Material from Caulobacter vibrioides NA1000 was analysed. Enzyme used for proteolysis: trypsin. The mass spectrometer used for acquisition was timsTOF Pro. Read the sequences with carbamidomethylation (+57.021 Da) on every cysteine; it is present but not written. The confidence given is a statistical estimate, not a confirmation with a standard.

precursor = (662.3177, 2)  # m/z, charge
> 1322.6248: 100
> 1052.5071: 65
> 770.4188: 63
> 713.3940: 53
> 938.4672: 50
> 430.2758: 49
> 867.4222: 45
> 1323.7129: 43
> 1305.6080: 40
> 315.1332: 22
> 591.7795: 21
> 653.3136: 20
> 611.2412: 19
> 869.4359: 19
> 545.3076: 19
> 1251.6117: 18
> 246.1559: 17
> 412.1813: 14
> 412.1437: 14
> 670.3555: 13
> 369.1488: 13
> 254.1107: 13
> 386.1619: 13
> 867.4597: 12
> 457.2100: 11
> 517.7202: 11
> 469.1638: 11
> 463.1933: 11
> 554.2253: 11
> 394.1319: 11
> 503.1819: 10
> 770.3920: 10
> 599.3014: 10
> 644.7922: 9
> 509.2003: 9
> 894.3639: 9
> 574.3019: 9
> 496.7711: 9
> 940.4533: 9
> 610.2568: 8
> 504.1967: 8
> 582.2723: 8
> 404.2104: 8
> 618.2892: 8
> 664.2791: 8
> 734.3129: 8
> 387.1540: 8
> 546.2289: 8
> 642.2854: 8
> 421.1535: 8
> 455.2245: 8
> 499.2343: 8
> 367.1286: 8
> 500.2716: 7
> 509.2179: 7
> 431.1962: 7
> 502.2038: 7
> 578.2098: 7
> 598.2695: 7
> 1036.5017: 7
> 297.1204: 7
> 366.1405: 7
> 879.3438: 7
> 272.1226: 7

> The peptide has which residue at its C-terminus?
Arginine [R].

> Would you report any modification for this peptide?
Yes. Mods: ammonia loss on N6.

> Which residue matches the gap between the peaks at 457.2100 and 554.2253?
The residue matching the gap of 97.0153 is asparagine (N) with ammonia loss, residue mass 97.0164.

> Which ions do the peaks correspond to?
246.16 y2, 254.11 b3-H2O, 272.12 b3, 386.16 b4, 412.14 internal ENAN(-17.03), 430.28 y4, 457.21 b5, 545.31 y5, 554.23 b6, 582.27 y12-H2O++, 611.24 b7, 618.29 y13-NH3++, 653.31 parent-H2O++, 713.39 y7, 770.42 y8, 867.42 y9, 894.36 b10, 938.47 y10, 1052.51 y11

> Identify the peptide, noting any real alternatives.
AAENAN(-17.03)GPADAIAR
Estimated probability: 90%